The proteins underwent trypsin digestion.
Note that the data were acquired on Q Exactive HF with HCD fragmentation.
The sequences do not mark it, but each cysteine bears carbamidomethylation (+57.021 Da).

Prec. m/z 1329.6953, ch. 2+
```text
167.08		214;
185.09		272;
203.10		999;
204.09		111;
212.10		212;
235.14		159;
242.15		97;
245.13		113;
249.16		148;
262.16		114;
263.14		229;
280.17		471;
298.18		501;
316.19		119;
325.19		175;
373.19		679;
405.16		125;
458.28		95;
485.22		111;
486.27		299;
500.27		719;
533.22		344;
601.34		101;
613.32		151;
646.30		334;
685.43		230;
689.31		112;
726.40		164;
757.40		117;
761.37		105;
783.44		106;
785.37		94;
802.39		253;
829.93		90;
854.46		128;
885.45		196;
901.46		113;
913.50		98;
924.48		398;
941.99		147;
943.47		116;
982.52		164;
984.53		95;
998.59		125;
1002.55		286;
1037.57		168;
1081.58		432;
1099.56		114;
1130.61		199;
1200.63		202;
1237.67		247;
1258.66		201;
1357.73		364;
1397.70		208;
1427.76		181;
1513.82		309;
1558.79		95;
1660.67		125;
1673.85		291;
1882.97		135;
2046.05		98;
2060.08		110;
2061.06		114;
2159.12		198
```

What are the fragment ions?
[(185.09, "y2-H2O"), (203.10, "y2"), (249.16, "a2"), (298.18, "y3-H2O"), (316.19, "y3"), (325.19, "int. LPN"), (373.19, "int. PFQ"), (405.16, "int. CPF"), (485.22, "int. PNIC"), (486.27, "int. PFQI"), (500.27, "y5"), (533.22, "int. CPFQ"), (726.40, "int. PNICKI"), (761.37, "b6"), (984.53, "b8-H2O"), (1002.55, "b8"), (1130.61, "b9"), (1258.66, "b10"), (1357.73, "b11"), (1513.82, "b13"), (1673.85, "b14"), (2046.05, "b17"), (2159.12, "b18")]

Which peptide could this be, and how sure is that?
YLPNICKIQQVGVCPFQIPSIPS
Conf.: 99%

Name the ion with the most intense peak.
The peak at m/z 203.10 belongs to y2, i.e. the last 2 residues (PS), charge 1+.